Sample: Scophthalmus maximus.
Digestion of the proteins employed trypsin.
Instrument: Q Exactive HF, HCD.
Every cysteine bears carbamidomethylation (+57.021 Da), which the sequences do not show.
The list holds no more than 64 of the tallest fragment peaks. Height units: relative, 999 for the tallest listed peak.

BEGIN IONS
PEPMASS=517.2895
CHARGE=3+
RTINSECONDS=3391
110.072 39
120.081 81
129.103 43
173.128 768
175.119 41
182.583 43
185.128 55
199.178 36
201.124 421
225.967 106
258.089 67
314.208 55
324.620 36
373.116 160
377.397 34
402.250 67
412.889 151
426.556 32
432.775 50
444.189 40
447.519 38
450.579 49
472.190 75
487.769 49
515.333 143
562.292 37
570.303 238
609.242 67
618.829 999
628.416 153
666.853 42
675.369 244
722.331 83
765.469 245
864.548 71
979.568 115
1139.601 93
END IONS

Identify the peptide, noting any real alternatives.
SILPCDVHLLNLR (confident)

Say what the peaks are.
* 618.829 = y10++
* 173.128 = a2
* 201.124 = b2
* 765.469 = y6
* 675.369 = y11++
* 570.303 = y9++
* 373.116 = PCD internal
* 628.416 = y5
* 412.889 = y10+++
* 515.333 = y4
* 979.568 = y8
* 1139.601 = y9
* 722.331 = PCDVHL internal
* 472.190 = PCDV internal
* 864.548 = y7
* 258.089 = PC internal
* 402.250 = y3
* 609.242 = PCDVH internal
* 314.208 = b3
* 432.775 = y7++
* 666.853 = y11-NH3++
* 175.119 = y1
* 110.072 = imm. H